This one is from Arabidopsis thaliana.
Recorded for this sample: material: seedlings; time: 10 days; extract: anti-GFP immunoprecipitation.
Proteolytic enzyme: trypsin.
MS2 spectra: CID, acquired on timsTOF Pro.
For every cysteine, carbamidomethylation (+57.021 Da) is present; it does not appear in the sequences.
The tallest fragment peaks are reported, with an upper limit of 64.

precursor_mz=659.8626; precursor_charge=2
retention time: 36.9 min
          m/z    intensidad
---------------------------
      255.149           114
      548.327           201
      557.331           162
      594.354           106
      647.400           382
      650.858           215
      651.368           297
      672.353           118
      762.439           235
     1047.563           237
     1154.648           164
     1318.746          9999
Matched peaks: 548.327: y4, 647.400: y5, 762.439: y6, 557.331: b5, 672.353: b6, 1047.563: b9, 255.149: y2-17, 1154.648: y10-17, 650.858: precursor-18^2, 651.368: precursor-17^2, 1318.746: precursor
Peptide: FGPVRDVYIPR
Assignment confidence: fairly confident
Also possible: -
Chemical formula: C62H95N17O15 | Theoretical neutral mass: 1317.7194 Da | Explained intensity: 99% | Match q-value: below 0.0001 | Measured neutral mass: 1317.711 Da | Order not fixed by the main ion series: F1-R5, Y8-I9, P10-R11